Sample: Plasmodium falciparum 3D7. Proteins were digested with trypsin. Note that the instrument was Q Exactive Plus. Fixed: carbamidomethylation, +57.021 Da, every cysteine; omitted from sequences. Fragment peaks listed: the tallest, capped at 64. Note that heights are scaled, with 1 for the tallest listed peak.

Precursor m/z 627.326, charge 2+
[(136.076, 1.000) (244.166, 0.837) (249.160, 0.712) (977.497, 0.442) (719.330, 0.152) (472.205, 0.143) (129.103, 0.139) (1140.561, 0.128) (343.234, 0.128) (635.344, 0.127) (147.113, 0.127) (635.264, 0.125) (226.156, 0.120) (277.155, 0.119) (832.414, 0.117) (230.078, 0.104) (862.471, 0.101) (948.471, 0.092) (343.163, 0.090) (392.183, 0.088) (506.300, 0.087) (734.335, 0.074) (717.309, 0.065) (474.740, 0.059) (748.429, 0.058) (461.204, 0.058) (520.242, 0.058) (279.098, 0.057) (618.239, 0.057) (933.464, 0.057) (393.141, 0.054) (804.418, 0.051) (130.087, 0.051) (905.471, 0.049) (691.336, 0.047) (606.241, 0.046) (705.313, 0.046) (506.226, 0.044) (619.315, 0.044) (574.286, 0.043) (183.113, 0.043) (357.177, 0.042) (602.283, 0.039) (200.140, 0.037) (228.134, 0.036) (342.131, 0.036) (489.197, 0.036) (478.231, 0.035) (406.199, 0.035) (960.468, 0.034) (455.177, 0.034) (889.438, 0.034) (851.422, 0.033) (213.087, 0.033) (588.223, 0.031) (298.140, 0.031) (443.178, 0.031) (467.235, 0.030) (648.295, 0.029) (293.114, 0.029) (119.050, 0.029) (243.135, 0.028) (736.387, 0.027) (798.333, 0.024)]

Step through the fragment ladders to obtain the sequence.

The precursor sits at m/z 627.326 with charge 2+, so the neutral mass is 1252.637 Da.

The y-ion series, read from the C-terminus, with a start of 19.018 (water plus a proton):
y1 147.113: +128.095 = K
y2 244.166: +97.053 = P
y3 343.234: +99.068 = V
y4 506.300: +163.066 = Y
y5 635.344: +129.044 = E
y6 748.429: +113.085 = L/I
y7 862.471: +114.042 = N
y8 977.497: +115.026 = D
y9 1140.561: +163.064 = Y
Remainder from the last y ion to MH+: 113.08 = L/I

b series, N-terminal end first, starting from the mass of a proton (1.007):
b2 277.155: +276.148 = a gap (could be L/I + Y, in either order)
b3 392.183: +115.028 = D
b4 506.226: +114.043 = N
b5 619.315: +113.089 = L/I

Record: peptide LYDNIEYVPK, matched; mass 1252.634 Da, calculated. The masses do not tell L from I, so that choice is not read from the ladders.

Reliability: 0.99
Fragment annotation:
147.113 y1
244.166 y2
343.234 y3
506.300 y4
635.344 y5
748.429 y6
862.471 y7
977.497 y8
1140.561 y9
277.155 b2
392.183 b3
506.226 b4
619.315 b5
129.103 y1-H2O
130.087 y1-NH3
226.156 y2-H2O
960.468 y8-NH3
489.197 b4-NH3
602.283 b5-NH3
249.160 a2
478.231 a4
200.140 int(NI-CO)
228.134 int(NI)
230.078 int(DN)
243.135 int(IE)
279.098 int(YD)
293.114 int(EY)
343.163 int(DNI)
357.177 int(NIE)
393.141 int(YDN)
406.199 int(IEY)
472.205 int(DNIE)
520.242 int(NIEY)
136.076 imm. Y